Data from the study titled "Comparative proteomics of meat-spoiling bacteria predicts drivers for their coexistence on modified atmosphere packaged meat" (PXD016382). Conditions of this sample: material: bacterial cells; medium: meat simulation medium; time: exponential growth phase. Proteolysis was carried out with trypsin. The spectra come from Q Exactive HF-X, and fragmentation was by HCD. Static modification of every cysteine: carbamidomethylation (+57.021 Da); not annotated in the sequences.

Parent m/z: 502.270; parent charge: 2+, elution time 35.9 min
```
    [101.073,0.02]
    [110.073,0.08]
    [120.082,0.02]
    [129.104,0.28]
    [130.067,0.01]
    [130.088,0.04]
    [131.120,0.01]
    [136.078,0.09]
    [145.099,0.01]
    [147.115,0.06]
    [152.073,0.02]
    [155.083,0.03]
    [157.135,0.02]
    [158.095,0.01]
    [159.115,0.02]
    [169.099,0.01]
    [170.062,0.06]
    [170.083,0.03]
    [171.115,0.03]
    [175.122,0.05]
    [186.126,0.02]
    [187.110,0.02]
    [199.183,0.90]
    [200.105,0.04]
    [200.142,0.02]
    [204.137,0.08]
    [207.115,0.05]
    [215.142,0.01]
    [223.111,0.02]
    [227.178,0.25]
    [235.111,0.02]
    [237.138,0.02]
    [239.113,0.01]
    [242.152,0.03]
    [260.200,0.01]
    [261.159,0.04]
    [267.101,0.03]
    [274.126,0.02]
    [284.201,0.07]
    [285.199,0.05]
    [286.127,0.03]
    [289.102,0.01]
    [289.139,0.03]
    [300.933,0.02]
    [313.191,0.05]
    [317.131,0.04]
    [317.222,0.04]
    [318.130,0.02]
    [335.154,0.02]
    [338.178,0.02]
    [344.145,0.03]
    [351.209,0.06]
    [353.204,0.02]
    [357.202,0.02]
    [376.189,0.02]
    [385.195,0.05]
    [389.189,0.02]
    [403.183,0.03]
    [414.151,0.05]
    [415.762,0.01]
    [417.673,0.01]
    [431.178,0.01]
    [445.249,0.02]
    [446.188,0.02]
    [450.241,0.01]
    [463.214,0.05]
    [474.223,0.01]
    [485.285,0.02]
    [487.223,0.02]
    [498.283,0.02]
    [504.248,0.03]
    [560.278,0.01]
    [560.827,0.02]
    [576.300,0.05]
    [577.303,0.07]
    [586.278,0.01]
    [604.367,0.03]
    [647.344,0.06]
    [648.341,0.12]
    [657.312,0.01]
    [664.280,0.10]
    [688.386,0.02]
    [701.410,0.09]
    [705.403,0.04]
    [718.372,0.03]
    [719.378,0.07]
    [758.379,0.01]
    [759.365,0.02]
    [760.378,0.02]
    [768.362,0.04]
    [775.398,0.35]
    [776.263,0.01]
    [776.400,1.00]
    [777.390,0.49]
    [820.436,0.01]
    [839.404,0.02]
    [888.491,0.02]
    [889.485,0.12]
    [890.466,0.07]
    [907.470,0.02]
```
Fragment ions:
mz,ion
147.115,y1 +K
261.159,y2 +N
376.189,y3 +D
504.248,y4 +Q
664.280,y5 +C
389.189,y6 2+ +L
227.178,b2 +LL
129.104,y1-H2O
130.088,y1-NH3
487.223,y4-NH3
199.183,a2
101.073,imm Q
Proposed peptide: LLLCQDNK - 90%
Molecular formula: C42H74N12O14S
Matched intensity: 28%
Backbone bonds with an ion: 6 of 7
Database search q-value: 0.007
Organism: Carnobacterium divergens
Precursor neutral mass: 1002.525 Da